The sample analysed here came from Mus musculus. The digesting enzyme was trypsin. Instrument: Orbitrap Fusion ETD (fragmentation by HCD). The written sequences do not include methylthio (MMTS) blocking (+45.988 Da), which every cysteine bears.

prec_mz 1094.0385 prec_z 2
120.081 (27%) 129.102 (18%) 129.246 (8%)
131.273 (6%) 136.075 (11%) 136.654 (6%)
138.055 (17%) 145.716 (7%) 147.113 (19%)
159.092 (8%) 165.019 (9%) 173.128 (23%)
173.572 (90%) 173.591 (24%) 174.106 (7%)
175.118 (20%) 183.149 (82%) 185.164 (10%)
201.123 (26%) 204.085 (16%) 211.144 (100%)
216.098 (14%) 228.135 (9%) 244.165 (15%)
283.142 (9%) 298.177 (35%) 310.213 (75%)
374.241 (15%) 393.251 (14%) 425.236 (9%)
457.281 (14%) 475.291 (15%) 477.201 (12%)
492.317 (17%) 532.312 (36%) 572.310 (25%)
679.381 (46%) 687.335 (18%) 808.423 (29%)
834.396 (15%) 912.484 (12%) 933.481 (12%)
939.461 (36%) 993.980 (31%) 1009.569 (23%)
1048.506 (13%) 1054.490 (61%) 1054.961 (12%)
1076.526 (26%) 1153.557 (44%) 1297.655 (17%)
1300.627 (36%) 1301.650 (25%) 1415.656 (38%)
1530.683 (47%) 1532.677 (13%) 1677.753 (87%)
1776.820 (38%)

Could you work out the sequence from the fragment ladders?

The precursor at m/z 1094.0385 with charge 2+ has a neutral mass of 2186.062 Da.

y ladder, read from the C-terminal end, beginning with water plus a proton (19.018):
y1 147.113: +128.095 = K
y(n) 374.241: +227.128 = a gap consistent with A + R, or L/I + N, or Q + V
y(n) 475.291: +101.050 = T
y(n) 532.312: +57.021 = G
y(n) 679.381: +147.069 = F
y(n) 808.423: +129.042 = E
y(n) 939.461: +131.038 = M
y(n) 1054.490: +115.029 = D
y(n) 1153.557: +99.067 = V
y(n) 1300.627: +147.070 = F
y(n) 1415.656: +115.029 = D
y(n) 1530.683: +115.027 = D
y(n) 1677.753: +147.070 = F
y(n) 1776.820: +99.067 = V
Beyond the last y ion, up to the whole peptide (MH+): 410.25 = residues left unassigned

The b ions, taken from the N-terminus, build up from a proton (1.007):
b2 201.123: +200.116 = a gap consistent with L/I + S, or T + V
b3 298.177: +97.054 = P

Between the cleavages of b 298.177 and y 1776.820, by the precursor mass: 113.08 = L/I

Together the steps give <200.116>PLVFDDFVDMEFGT<227.128>K, with each open stretch written as its mass. Mass does not tell L from I, so L stands for either.

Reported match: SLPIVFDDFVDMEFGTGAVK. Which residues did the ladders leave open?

SL accounts for the 200.116 gap (calc. 200.116).
GAV accounts for the 227.128 gap (calc. 227.127).
Peptide mass: 2186.061 Da (calculated).

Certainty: high, 99%
Matched peaks: 120.08 -> Imm-F; 129.10 -> y1-H2O+; 147.11 -> y1+; 173.13 -> a2+; 183.15 -> LP-CO internal; 201.12 -> b2+; 211.14 -> LP internal; 216.10 -> GTG internal; 228.14 -> GAV internal; 298.18 -> b3+; 310.21 -> PIV internal; 374.24 -> y4+; 393.25 -> b4-H2O+; 457.28 -> y5-H2O+; 475.29 -> y5+; 477.20 -> VFDD internal; 492.32 -> b5-H2O+; 532.31 -> y6+; 572.31 -> PIVFD internal; 679.38 -> y7+; 687.34 -> PIVFDD internal; 808.42 -> y8+; 939.46 -> y9+; 993.98 -> y18++; 1054.49 -> y10+; 1153.56 -> y11+; 1300.63 -> y12+; 1415.66 -> y13+; 1530.68 -> y14+; 1677.75 -> y15+; 1776.82 -> y16+